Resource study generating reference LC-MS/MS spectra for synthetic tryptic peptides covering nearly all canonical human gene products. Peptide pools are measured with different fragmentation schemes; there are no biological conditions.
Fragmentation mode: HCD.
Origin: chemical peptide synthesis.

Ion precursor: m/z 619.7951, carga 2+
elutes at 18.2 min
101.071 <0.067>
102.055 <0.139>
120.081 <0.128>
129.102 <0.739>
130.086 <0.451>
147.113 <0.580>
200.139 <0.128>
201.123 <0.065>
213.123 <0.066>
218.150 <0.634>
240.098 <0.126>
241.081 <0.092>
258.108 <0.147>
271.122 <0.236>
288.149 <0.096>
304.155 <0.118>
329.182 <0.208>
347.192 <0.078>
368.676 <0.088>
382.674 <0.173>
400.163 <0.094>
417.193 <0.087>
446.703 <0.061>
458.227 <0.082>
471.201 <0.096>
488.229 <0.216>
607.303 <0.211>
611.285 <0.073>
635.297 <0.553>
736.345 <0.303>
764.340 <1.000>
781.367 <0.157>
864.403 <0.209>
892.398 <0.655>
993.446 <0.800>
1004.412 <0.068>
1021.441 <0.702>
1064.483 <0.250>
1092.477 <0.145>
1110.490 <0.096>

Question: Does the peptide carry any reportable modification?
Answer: No, none.

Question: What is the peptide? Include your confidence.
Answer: MREAFEQEAK [0.99]

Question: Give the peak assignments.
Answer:
b_6: 764.340
a_8: 993.446
y_1-H2O: 129.102
b_8: 1021.441
b_7: 892.398
y_2: 218.150
y_1: 147.113
b_5: 635.297
y_1-NH3: 130.086
a_6: 736.345
a_9: 1064.483
b_2-NH3: 271.122
b_4: 488.229
a_5: 607.303
a_7: 864.403
y_3-H2O: 329.182
b_6++: 382.674
int EQ: 258.108
b_9: 1092.477
immonium E: 102.055
immonium F: 120.081
y_2-H2O: 200.139
int EQ-H2O: 240.098
b_2: 288.149
b_4-NH3: 471.201
b_3-NH3: 400.163
b_3: 417.193
y_4-NH3: 458.227
y_3: 347.192
prec-NH3++: 611.285
b_8-NH3: 1004.412
immonium Q: 101.071
y_2-NH3: 201.123
b_7++: 446.703

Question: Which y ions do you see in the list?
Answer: y1, y2 and y3.

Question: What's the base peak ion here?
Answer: The peak at m/z 764.340 is b_6: the first 6 residues (MREAFE), charge 1+.